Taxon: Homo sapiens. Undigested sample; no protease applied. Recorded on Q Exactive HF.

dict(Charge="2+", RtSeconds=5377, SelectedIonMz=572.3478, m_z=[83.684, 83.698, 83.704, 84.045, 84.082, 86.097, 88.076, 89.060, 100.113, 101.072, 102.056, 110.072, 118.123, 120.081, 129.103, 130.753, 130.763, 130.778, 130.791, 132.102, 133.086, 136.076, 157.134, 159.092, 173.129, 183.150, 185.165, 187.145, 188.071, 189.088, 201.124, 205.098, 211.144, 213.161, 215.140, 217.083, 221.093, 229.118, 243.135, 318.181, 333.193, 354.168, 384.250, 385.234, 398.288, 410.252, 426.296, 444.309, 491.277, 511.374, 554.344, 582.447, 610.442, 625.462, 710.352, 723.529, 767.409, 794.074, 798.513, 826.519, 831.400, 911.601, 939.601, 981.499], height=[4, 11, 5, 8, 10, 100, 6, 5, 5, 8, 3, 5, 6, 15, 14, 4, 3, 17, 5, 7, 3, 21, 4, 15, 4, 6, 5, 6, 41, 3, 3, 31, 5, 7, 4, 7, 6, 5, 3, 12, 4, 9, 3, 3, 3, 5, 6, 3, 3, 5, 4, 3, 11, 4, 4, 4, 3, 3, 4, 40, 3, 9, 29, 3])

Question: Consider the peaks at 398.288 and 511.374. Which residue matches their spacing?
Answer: The match is leucine or isoleucine (L/I): gap 113.086, residue mass 113.084.

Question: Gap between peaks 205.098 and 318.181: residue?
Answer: The peaks are 113.083 apart, matching leucine or isoleucine (L/I) with residue mass 113.084.

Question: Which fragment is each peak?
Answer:
- 205.098: y1
- 318.181: y2
- 398.288: b3
- 511.374: b4
- 610.442: b5
- 826.519: b7
- 939.601: b8
- 582.447: a5
- 911.601: a8
- 185.165: int(LV-CO)
- 189.088: int(SE-CO)
- 213.161: int(LV)
- 215.140: int(EL-CO)
- 217.083: int(SE)
- 243.135: int(EL)
- 84.045: E-H2O immonium
- 84.082: K-NH3 immonium
- 86.097: L/I immonium
- 102.056: E immonium
- 159.092: W immonium

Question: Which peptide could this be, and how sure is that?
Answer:
#1 RLKLVSELW | firm, 98%

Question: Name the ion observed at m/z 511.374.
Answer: The peak at m/z 511.374 is assigned to b4, which represents the first 4 residues (RLKL), charge 1+.

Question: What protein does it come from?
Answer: Histidine--tRNA ligase, cytoplasmic (HARS1, P12081), residues 424 to 432.

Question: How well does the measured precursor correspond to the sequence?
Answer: The mass error is -0.1 ppm, as the calculated m/z is 572.3479.

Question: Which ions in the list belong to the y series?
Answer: y1 and y2.